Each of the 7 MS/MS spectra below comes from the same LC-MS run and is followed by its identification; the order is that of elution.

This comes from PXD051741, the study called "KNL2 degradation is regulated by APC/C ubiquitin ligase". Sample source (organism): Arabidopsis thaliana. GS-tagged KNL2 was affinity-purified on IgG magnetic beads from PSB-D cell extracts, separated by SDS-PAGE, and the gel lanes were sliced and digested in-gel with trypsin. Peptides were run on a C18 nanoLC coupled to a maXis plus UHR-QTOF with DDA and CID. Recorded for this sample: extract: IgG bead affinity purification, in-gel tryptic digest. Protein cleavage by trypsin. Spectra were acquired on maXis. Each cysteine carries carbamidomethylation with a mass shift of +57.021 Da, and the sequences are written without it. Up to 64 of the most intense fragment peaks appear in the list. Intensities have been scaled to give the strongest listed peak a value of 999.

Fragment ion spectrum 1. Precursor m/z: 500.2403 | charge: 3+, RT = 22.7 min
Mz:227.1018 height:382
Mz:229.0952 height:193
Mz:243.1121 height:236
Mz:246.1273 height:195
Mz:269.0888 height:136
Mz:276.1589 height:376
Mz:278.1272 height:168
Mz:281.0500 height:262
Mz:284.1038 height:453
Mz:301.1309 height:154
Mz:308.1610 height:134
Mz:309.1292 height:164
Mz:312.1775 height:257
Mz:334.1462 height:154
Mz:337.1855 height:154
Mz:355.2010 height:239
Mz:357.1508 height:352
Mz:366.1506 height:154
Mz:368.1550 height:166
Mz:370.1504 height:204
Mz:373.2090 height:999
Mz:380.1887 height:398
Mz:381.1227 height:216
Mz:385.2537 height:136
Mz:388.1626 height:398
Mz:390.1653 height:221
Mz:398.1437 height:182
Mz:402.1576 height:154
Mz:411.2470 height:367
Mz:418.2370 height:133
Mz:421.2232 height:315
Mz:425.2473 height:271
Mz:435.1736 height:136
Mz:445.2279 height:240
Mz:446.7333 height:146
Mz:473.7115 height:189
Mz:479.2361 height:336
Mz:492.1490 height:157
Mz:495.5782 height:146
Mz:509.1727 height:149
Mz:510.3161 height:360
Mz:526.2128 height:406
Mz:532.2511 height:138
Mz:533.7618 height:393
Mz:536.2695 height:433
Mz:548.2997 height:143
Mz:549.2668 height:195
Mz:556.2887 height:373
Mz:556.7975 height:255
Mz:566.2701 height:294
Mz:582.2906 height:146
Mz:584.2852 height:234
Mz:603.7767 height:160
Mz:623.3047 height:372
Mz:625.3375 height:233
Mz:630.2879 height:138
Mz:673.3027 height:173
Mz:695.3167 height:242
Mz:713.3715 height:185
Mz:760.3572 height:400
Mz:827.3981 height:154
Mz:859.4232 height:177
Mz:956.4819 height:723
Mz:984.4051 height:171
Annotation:
m/z 276.1589: y2
m/z 284.1038: b2-NH3
m/z 301.1309: b2
m/z 355.2010: y3-H2O
m/z 357.1508: internal-NNQ
m/z 370.1504: internal-HSY-H2O
m/z 373.2090: y3
m/z 388.1626: internal-HSY
m/z 390.1653: internal-YPE
m/z 398.1437: b3-NH3
m/z 473.7115: b8-NH3^2+
m/z 526.2128: b4-NH3
m/z 533.7618: y9-H2O^2+
m/z 536.2695: y4
m/z 584.2852: internal-PVHSY
m/z 603.7767: b10-NH3^2+
m/z 623.3047: y5
m/z 760.3572: y6
m/z 859.4232: y7
m/z 956.4819: y8
Match: WNNQPVHSYPEK (near certain, 99%)
Chemical formula: C68H95N19O20; Share of listed intensity explained: 43%; Neutral mass: 1497.699 Da; Stretches of unproven order: W1-N2, N3-Q4, E11-K12

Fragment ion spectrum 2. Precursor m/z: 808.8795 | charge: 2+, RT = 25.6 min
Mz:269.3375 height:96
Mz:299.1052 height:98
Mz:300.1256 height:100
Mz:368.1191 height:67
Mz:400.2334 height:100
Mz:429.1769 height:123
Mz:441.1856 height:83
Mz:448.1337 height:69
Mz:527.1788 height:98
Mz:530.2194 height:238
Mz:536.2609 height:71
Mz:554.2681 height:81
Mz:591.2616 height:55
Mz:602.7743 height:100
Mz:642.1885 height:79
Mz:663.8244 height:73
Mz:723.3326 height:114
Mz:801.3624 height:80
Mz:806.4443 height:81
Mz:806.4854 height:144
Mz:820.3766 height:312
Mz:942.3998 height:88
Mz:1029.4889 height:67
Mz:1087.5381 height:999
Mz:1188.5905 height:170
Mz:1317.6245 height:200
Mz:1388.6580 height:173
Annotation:
m/z 300.1256: b3
m/z 429.1769: b4
m/z 530.2194: b5
m/z 820.3766: y7
m/z 1087.5381: y10
m/z 1188.5905: y11
m/z 1317.6245: y12
m/z 1388.6580: y13
Match: NNAETPAVSENVESR (very likely, 90%)
Chemical formula: C64H105N21O28; Share of listed intensity explained: 58%; Neutral mass: 1615.744 Da; Stretches of unproven order: P6-V8, S9-R15

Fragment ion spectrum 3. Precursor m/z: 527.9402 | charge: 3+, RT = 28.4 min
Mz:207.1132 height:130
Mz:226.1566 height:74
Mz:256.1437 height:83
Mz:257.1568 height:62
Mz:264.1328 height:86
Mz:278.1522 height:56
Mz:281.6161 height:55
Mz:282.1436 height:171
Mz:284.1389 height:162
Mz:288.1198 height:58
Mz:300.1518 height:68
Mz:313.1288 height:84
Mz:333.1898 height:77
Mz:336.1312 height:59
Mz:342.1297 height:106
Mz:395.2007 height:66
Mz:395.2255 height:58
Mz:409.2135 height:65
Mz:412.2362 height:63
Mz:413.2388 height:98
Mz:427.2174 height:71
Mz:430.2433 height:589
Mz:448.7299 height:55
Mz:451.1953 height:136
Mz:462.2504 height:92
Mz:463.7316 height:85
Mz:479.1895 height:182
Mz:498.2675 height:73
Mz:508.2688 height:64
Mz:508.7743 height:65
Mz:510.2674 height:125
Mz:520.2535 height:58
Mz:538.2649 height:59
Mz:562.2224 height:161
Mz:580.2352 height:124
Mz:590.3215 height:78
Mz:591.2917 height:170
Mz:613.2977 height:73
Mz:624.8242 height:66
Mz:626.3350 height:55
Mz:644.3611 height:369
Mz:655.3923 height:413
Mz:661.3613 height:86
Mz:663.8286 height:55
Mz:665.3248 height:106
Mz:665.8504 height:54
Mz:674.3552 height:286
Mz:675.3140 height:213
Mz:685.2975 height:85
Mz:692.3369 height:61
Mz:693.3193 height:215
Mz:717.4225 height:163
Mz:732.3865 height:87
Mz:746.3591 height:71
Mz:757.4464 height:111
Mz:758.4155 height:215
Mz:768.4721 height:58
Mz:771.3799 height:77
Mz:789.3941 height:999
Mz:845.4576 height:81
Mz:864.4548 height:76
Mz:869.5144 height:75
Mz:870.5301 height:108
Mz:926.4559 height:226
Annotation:
m/z 207.1132: a2
m/z 333.1898: y2
m/z 342.1297: internal-PED
m/z 430.2433: y3
m/z 479.1895: internal-PEDH
m/z 580.2352: internal-PEDHT
m/z 655.3923: y5
m/z 665.8504: y11-NH3^2+
m/z 674.3552: y11^2+
m/z 693.3193: internal-PEDHTL
m/z 768.4721: y6
m/z 869.5144: y7
Match: YAPEDHTLPKPWK (near certain, 99%)
Chemical formula: C75H108N18O20; Share of listed intensity explained: 28%; Neutral mass: 1580.799 Da; Stretches of unproven order: Y1-A2, P3-H6, P9-K10, W12-K13

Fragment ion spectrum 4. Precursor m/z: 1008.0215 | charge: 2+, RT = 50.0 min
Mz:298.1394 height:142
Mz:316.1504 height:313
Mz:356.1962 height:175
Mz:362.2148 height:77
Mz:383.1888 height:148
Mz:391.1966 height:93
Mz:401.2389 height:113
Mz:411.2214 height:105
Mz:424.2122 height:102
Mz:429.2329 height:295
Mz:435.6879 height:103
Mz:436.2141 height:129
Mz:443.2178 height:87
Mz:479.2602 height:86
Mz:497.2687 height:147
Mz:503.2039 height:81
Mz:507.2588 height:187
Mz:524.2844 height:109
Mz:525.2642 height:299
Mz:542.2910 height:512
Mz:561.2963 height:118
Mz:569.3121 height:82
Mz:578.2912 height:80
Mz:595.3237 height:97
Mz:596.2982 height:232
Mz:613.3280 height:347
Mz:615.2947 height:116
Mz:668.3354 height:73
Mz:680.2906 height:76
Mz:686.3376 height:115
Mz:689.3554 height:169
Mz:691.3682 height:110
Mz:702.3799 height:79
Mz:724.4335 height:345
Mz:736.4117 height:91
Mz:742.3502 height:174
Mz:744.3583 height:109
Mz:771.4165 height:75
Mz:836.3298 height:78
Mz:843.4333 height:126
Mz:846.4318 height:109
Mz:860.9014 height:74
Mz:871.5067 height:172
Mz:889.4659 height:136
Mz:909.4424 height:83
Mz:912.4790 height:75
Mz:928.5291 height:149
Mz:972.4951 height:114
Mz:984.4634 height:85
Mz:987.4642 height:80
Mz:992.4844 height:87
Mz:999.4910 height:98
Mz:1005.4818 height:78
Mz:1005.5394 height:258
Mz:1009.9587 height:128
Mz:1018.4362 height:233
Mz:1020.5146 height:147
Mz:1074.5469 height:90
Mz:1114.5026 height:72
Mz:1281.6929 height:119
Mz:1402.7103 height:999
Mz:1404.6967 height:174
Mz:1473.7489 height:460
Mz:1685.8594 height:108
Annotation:
m/z 443.2178: b5
m/z 524.2844: b6-H2O
m/z 525.2642: b6-NH3
m/z 542.2910: b6
m/z 561.2963: y5
m/z 595.3237: b7-H2O
m/z 596.2982: b7-NH3
m/z 613.3280: b7
m/z 615.2947: internal-PWVMT
m/z 689.3554: y7
m/z 889.4659: y9
m/z 972.4951: y19^2+
m/z 1020.5146: y10
m/z 1402.7103: y13
m/z 1473.7489: y14
Match: ASVANVAPWVMTVGAGTLDR (very likely, 90%)
Chemical formula: C88H143N25O27S; Share of listed intensity explained: 39%; Neutral mass: 2014.028 Da; Stretches of unproven order: S2-N5, P8-V10, T12-V13, G14-A15, G16-R20

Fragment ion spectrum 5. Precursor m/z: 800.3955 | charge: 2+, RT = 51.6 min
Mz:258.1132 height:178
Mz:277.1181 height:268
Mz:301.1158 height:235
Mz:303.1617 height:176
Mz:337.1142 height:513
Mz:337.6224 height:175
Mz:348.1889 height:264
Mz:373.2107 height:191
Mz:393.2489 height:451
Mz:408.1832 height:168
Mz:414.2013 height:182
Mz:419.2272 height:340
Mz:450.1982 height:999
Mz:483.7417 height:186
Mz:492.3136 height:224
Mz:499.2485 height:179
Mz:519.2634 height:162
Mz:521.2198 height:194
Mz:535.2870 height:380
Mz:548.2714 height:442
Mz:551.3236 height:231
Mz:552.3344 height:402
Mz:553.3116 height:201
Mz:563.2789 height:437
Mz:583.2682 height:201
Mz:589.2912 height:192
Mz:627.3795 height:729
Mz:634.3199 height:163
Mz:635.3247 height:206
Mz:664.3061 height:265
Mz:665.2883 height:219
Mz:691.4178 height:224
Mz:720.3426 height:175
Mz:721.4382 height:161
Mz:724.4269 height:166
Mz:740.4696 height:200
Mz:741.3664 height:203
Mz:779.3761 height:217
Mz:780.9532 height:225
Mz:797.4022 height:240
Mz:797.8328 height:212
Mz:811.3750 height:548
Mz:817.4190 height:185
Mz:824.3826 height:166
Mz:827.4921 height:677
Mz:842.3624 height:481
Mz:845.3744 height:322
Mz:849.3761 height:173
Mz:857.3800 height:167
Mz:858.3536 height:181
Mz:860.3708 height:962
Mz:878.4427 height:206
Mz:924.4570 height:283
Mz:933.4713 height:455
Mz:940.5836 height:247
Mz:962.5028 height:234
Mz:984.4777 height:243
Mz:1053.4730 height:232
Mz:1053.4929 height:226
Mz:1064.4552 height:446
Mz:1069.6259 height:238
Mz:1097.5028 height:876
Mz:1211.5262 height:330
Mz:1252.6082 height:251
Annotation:
m/z 348.1889: b3
m/z 419.2272: b4
m/z 548.2714: b5
m/z 664.3061: y5
m/z 811.3750: y6
m/z 924.4570: y7
Match: SIFAEQLFDM[+15.9949]LNR (very likely, 90%)
Chemical formula: C71H110N18O22S; Share of listed intensity explained: 11%; Neutral mass: 1598.776 Da; Stretches of unproven order: S1-F3, D9-R13

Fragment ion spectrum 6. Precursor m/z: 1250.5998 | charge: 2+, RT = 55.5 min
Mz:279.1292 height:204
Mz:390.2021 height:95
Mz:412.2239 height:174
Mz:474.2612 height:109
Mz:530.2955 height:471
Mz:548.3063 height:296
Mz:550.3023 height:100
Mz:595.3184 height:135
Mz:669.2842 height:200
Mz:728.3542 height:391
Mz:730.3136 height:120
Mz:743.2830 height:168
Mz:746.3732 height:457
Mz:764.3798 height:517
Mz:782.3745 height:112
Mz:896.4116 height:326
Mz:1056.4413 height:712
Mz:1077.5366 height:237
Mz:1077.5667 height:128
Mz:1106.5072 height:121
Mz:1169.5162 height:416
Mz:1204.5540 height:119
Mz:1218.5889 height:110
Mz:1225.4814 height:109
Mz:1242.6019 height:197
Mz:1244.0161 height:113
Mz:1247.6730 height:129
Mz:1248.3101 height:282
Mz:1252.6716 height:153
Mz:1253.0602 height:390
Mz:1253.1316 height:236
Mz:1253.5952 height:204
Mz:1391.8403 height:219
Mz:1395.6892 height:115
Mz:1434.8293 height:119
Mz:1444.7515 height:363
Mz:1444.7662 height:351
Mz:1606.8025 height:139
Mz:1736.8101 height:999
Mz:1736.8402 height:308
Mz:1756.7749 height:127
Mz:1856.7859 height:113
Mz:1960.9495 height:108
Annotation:
m/z 530.2955: b5-H2O
m/z 548.3063: b5
m/z 669.2842: y5
m/z 746.3732: b7-H2O
m/z 764.3798: b7
m/z 782.3745: y6
m/z 896.4116: y8
m/z 1056.4413: y9
m/z 1169.5162: y10
m/z 1218.5889: b11
m/z 1395.6892: y12
m/z 1444.7515: b13
m/z 1736.8101: y15
m/z 1960.9495: b18
Match: LSFTVSEPEDLLLCGGLESYDR (very likely, 90%)
Chemical formula: C109H170N26O39S; Share of listed intensity explained: 50%; Neutral mass: 2499.185 Da; Stretches of unproven order: L1-V5, S6-E7, P8-D10, S19-R22

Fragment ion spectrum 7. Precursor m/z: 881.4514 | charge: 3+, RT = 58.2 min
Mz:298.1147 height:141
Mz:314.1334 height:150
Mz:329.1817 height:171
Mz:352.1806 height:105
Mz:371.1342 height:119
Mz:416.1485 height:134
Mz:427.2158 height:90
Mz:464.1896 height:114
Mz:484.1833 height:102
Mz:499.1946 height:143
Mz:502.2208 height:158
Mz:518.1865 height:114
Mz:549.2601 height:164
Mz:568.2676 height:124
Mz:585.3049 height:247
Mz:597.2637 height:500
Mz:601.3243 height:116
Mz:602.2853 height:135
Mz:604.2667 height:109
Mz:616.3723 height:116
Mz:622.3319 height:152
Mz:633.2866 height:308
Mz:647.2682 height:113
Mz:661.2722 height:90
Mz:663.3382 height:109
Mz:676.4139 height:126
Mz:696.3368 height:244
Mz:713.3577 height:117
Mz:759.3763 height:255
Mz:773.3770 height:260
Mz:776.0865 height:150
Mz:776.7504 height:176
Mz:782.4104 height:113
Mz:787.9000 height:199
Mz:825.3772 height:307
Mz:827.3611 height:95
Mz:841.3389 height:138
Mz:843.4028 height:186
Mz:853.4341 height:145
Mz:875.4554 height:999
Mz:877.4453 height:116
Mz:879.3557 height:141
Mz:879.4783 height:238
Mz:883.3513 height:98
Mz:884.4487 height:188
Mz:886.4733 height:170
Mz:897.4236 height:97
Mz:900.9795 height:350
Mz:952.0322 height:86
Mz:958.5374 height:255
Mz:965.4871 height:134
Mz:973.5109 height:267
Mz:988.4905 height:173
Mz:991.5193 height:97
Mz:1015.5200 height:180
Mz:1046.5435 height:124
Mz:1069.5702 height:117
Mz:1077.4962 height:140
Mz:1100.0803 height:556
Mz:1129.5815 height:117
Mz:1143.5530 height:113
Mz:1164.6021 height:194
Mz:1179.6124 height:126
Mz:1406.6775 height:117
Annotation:
m/z 298.1147: b2-NH3
m/z 329.1817: internal-SQI
m/z 484.1833: b4-NH3
m/z 597.2637: b5-NH3
m/z 696.3368: b6-NH3
m/z 713.3577: b6
m/z 759.3763: y14^2+
m/z 787.9000: y15^2+
m/z 825.3772: b7-NH3
m/z 875.4554: parent-H2O^3+
m/z 886.4733: y8
m/z 900.9795: y17^2+
m/z 965.4871: y18^2+
m/z 973.5109: y9
m/z 1069.5702: y10-NH3
m/z 1100.0803: y21^2+
m/z 1164.6021: y22^2+
Match: QWEGLVELLGSESQISGGLDFLHK (very likely, 90%)
Chemical formula: C119H184N30O38; Share of listed intensity explained: 42%; Neutral mass: 2641.332 Da; Stretches of unproven order: Q1-W2, G4-V6, S11-I15, G17-K24